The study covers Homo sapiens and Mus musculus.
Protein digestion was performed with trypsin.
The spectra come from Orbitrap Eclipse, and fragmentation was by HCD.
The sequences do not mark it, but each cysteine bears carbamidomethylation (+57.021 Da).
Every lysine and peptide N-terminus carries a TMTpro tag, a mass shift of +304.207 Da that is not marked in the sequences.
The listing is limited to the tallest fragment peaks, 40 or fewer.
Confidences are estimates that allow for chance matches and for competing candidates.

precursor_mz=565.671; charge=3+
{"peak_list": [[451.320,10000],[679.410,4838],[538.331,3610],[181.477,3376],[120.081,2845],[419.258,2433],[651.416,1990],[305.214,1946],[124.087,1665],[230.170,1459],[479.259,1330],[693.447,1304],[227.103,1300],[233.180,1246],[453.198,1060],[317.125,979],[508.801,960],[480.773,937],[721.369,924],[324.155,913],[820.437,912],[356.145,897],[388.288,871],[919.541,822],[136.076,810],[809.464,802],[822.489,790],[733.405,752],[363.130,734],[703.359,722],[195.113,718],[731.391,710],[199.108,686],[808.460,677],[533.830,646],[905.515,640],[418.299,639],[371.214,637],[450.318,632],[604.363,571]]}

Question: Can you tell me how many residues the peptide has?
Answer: Residue count: 10.

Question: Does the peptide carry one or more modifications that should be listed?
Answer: No modification to report.

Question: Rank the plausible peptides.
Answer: GGFLPPEEIK, probability 99%

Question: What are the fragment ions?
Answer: 451.320 [y1] | 679.410 [b4] | 538.331 [a3] | 120.081 [imm(F)] | 419.258 [b2] | 651.416 [a4] | 305.214 [cleaved tag] | 693.447 [y3] | 227.103 [int(PE)] | 453.198 [int(PPEE)] | 508.801 [y6^2] | 324.155 [int(PPE)] | 356.145 [int(PEE)] | 919.541 [y5] | 822.489 [y4] | 195.113 [int(PP)] | 199.108 [int(PE-CO)]

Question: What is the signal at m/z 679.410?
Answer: m/z 679.410 is b4: the first 4 residues (GGFL), charge 1+.

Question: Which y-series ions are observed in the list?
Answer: y1, y3, y4, y5 and y6.

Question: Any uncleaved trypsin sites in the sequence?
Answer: None present.